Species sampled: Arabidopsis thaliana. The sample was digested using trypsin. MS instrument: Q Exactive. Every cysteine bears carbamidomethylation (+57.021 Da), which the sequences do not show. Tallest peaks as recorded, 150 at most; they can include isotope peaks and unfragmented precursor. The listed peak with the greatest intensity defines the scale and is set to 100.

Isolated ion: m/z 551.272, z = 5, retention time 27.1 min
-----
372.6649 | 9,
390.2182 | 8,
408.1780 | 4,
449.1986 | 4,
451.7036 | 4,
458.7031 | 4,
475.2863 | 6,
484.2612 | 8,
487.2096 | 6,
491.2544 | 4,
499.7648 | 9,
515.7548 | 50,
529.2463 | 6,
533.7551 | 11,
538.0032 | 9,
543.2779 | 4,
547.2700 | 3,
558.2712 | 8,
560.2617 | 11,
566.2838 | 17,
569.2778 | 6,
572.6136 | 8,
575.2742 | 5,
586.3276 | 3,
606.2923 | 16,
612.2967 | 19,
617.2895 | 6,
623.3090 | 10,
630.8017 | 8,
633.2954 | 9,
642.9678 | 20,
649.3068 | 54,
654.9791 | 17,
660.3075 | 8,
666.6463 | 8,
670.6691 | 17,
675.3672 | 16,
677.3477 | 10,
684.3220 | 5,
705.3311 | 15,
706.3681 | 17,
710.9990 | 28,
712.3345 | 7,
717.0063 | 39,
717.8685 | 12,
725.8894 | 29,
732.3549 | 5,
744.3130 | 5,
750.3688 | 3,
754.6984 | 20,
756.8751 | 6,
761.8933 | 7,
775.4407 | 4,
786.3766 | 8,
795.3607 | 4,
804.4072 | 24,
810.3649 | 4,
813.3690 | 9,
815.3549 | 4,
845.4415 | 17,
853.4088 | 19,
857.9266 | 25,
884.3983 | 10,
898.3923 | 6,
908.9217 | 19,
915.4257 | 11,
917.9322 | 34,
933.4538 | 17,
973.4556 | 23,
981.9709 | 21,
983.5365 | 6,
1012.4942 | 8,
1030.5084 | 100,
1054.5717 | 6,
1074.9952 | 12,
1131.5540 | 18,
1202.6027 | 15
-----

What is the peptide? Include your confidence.
TLEFLWQEGHTAHATPEEAEKEAK (99%)

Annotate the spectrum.
m/z 475.2863: y4+
m/z 675.3672: y6+
m/z 804.4072: y7+
m/z 933.4538: y8+
m/z 1030.5084: y9+
m/z 515.7548: y9++
m/z 1131.5540: y10+
m/z 566.2838: y10++
m/z 1202.6027: y11+
m/z 853.4088: y16++
m/z 569.2778: y16+++
m/z 917.9322: y17++
m/z 612.2967: y17+++
m/z 981.9709: y18++
m/z 654.9791: y18+++
m/z 754.6984: y20+++
m/z 491.2544: b4+
m/z 1074.9952: b19++
m/z 717.0063: b19+++
m/z 915.4257: y8-H2O+
m/z 1012.4942: y9-H2O+
m/z 908.9217: y17-H2O++
m/z 973.4556: y18-NH3++
m/z 586.3276: b5-H2O+
m/z 684.3220: internal PEEAEK

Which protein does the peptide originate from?
Proline--tRNA ligase, chloroplastic/mitochondrial (OVA6, Q9FYR6), residues 212 to 235; the same sequence is also encoded elsewhere (other genes: 1).

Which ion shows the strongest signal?
m/z 1030.5084 is due to y9+, that is, the last 9 residues (PEEAEKEAK), charge 1+.

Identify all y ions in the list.
y4, y6, y7, y8, y9, y10, y11, y16, y17, y18 and y20.

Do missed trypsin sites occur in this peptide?
1 found, after K21.